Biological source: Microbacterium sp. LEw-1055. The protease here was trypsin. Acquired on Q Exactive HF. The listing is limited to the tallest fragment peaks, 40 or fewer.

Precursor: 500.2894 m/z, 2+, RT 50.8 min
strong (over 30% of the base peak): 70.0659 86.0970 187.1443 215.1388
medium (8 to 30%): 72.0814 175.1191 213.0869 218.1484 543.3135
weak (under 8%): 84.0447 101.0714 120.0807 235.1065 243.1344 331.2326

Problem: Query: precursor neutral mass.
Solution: 998.564 Da. Working: subtract the proton mass 1.00728 from the m/z, then multiply by 2.

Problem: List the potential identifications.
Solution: TLIEPDIAK
Assignment confidence: 0.98

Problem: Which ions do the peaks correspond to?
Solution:
m/z 218.1484: y2
m/z 331.2326: y3
m/z 543.3135: y5
m/z 215.1388: b2
m/z 187.1443: a2
m/z 213.0869: int PD
m/z 243.1344: int IE
m/z 70.0659: imm. P
m/z 84.0447: imm. E-H2O
m/z 86.0970: imm. L/I

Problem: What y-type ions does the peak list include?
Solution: y2, y3 and y5.

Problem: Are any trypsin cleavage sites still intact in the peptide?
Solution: It has none.

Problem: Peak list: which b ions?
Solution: b2.